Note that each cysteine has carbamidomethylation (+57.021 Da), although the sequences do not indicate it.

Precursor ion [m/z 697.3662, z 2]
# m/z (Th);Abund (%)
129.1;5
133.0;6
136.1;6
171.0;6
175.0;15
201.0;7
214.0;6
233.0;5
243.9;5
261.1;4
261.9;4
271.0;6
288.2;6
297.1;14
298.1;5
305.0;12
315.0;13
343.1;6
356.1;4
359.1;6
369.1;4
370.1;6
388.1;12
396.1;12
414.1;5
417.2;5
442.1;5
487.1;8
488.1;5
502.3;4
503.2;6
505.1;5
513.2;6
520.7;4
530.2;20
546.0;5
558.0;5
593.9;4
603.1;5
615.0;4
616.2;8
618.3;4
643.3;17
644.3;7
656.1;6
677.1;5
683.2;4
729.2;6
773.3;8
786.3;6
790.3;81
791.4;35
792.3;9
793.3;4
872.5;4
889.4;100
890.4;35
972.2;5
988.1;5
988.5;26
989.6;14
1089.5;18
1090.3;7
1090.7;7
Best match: SGCTVVFLNQLR (99%)
Monoisotopic mass: 1392.7184 Da; Precursor error: -0.4 ppm; Explained intensity: 65%; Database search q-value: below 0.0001; Protein's organism: Trichodesmium erythraeum; Residues the ladder does not order: S1-C3, N9-Q10
Fragment assignments:
m/z 889.4: y7
m/z 790.3: y6
m/z 890.4: y7 iso1
m/z 791.4: y6 iso1
m/z 988.5: y8
m/z 530.2: y4
m/z 1089.5: y9
m/z 643.3: y5
m/z 175.0: y1
m/z 989.6: y8 iso1
m/z 305.0: b3
m/z 388.1: b4-H2O
m/z 396.1: y6 2+
m/z 773.3: y6-NH3
m/z 487.1: b5-H2O
m/z 644.3: y5 iso1
m/z 288.2: y2
m/z 271.0: y2-NH3
m/z 513.2: y4-NH3
m/z 505.1: b5
m/z 872.5: y7-NH3

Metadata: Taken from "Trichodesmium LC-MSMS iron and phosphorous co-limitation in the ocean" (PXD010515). The sample was sourced from Trichodesmium erythraeum IMS101. Recorded for this sample: strain: IMS101. The protein sample was treated with trypsin for digestion. MS used: Orbitrap Fusion. Fragments were measured at unit resolution, so match them within 0.5 m/z.